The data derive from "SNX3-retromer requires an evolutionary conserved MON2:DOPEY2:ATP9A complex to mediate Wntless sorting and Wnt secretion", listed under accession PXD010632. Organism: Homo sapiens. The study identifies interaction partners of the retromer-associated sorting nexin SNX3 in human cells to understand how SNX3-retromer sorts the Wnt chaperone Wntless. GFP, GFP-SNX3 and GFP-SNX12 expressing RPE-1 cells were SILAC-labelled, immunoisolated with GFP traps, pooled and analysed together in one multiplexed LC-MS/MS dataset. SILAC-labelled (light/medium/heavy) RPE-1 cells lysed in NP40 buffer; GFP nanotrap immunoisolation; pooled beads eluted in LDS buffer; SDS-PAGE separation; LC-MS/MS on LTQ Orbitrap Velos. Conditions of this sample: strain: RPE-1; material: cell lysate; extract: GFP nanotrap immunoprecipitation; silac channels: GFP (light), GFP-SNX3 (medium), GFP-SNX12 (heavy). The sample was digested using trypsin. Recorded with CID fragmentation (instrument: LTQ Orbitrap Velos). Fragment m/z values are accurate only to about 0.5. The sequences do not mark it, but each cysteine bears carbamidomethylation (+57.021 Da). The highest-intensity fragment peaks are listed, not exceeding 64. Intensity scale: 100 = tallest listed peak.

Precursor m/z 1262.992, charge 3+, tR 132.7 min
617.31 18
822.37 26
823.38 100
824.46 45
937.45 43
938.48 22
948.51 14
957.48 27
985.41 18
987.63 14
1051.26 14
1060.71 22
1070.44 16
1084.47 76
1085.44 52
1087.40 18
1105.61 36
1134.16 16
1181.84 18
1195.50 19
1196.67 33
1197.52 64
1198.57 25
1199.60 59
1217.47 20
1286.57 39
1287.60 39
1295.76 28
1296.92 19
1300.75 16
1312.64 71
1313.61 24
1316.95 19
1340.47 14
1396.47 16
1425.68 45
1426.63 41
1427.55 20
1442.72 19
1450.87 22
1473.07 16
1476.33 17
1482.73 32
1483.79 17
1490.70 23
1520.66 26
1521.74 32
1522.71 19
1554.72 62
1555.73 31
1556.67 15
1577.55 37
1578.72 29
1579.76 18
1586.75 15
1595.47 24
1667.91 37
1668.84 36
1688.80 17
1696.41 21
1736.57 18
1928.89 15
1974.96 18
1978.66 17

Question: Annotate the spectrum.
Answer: [(823.38, "y8"), (937.45, "y9 +N"), (1084.47, "y10 +F"), (1197.52, "y11 +I"), (1312.64, "y12 +D"), (1425.68, "y13 +I"), (1554.72, "y14 +E"), (1667.91, "y15 +L"), (1928.89, "y17 +NF"), (1105.61, "y20^2 +PPS"), (1134.16, "y21^2 +G"), (1473.07, "y27^2"), (617.31, "b5"), (957.48, "b8 +PQD"), (1070.44, "b9 +L"), (1286.57, "b11 +TD"), (1520.66, "b13 +AY"), (1060.71, "b19^2"), (1181.84, "b21^2 +LE"), (1295.76, "b23^2 +ID"), (1482.73, "b26^2 +IFN"), (1595.47, "b28^2 +PQ"), (1586.75, "b28-NH3^2 or b28-H2O^2"), (1688.80, "y31-NH3^2 or y31-H2O^2"), (824.46, "y8 13C"), (938.48, "y9 13C"), (1085.44, "y10 13C"), (1198.57, "y11 13C"), (1313.61, "y12 13C"), (1426.63, "y13 13C"), (1555.73, "y14 13C"), (1668.84, "y15 13C")]

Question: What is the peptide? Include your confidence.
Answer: R[+10.0083]LNSK[+8.0142]PQDLTDAYGPPSNFLEIDIFNPQTVGVGR[+10.0083] 0.99

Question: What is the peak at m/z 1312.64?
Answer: m/z 1312.64 is assigned as y12, that is, the last 12 residues (DIFNPQTVGVGR), charge 1+.

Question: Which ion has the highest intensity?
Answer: m/z 823.38 corresponds to y8, i.e. the last 8 residues (PQTVGVGR), charge 1+.

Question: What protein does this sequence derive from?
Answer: Sorting nexin-12 (SNX12, Q9UMY4), residues 11 to 44.

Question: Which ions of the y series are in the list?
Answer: y8, y9, y10, y11, y12, y13, y14, y15, y17, y20, y21 and y27.